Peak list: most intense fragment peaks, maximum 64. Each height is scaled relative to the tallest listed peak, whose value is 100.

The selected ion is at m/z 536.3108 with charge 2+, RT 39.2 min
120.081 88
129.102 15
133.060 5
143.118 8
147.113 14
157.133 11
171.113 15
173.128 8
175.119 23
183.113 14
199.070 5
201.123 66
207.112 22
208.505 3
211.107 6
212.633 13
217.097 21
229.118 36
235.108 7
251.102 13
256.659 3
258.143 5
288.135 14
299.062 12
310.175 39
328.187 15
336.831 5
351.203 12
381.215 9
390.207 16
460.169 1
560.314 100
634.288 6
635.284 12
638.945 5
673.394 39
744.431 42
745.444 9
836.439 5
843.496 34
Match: EVVAIGISQR, probability 99%
Molecular formula: C46H82N14O15 | Error: -1.3 ppm | Bond coverage: 6 of 9 | Protein's organism: Enterococcus faecalis | Order taken from the database: E1-V2, G6-I7, S8-Q9
Fragment ions: y1 at 175.119; y3 at 390.207; y5 at 560.314; y6 at 673.394; y7 at 744.431; y8 at 843.496; b2 at 229.118; b3 at 328.187; b2-H2O at 211.107; b3-H2O at 310.175; b4-H2O at 381.215; a2 at 201.123; int(VA-CO) at 143.118; int(VA) at 171.113; int(GIS) at 258.143

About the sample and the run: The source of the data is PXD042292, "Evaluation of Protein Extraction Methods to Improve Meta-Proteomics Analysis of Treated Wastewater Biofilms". Proteins were cut into peptides with trypsin. Mass spectrometer: Q Exactive HF.